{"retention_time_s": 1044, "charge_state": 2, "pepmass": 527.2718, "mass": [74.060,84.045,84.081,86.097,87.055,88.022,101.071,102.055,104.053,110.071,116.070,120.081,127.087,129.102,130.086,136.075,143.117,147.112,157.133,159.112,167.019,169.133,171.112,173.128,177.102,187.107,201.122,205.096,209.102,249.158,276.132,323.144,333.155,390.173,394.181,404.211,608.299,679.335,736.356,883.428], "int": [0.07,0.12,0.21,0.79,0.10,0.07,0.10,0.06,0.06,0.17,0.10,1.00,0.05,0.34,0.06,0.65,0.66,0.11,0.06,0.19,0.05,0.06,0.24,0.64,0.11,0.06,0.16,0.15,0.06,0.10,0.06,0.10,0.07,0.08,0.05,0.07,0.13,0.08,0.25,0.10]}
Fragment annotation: imm E-H2O (84.045) | imm K-NH3 (84.081) | imm Q (101.071) | imm E (102.055) | imm F (120.081) | y1-H2O (129.102) | y1-NH3 (130.086) | a2 (143.117) | y1 (147.112) | b2 (171.112) | int. FGA (276.132) | int. GFQ (333.155) | y3 (404.211) | y5 (608.299) | y6 (679.335) | y7 (736.356) | y8 (883.428)
Peptide call: AVFGAGFQEK
P(correct): 99%
Modifications: none
Monoisotopic mass: 1052.5291 Da
Backbone bonds with an ion: 6 of 9
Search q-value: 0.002
Protein's organism: Homo sapiens
Neutral mass: 1052.529 Da
Residues whose order the peaks leave open: A1-V2, G6-F7, Q8-E9

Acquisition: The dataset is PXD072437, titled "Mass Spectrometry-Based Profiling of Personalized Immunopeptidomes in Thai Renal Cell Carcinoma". The sample derives from Homo sapiens. Sample conditions: material: kidney tumour tissue; clinical group: renal cell carcinoma; extract: HLA class I immunopeptides (W6/32 immunoprecipitation); fraction: 2. Data were acquired on peptides that had not been treated with a protease. Spectra from Q Exactive HF.